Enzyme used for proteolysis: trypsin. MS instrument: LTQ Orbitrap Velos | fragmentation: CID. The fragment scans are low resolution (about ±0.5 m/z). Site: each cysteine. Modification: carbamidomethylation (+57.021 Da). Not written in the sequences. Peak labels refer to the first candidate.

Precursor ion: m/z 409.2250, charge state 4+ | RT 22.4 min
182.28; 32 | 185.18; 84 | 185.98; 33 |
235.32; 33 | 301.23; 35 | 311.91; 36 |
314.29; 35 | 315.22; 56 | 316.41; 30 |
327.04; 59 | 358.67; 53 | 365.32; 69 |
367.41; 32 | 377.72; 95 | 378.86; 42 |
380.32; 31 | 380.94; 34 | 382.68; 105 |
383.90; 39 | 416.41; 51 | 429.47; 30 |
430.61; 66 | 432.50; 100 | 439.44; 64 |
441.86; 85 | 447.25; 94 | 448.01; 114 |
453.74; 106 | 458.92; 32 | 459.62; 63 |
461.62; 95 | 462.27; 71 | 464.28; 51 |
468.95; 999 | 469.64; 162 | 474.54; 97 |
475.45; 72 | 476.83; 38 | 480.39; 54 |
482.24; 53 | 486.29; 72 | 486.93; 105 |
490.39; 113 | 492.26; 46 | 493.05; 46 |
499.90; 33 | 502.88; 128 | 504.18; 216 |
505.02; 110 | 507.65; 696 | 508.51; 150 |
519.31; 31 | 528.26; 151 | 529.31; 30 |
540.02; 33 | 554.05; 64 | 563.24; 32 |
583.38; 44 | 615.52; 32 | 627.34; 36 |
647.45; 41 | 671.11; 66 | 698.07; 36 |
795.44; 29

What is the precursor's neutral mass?
Mass (neutral) 1632.871 Da, computed as (m/z − 1.00728) × 4.

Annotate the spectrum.
365.32: y3
528.26: y4
627.34: y5
382.68: y6(2+)
461.62: y8(2+)
519.31: y9(2+)
583.38: y10(2+)
647.45: y11(2+)
507.65: y13(3+)
504.18: b9(2+)
448.01: b12(3+)
185.18: a2
529.31: y4 13C

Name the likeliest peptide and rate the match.
1. LVQKKDTGHVYAM(ox)K 99%

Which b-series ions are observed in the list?
b9 and b12.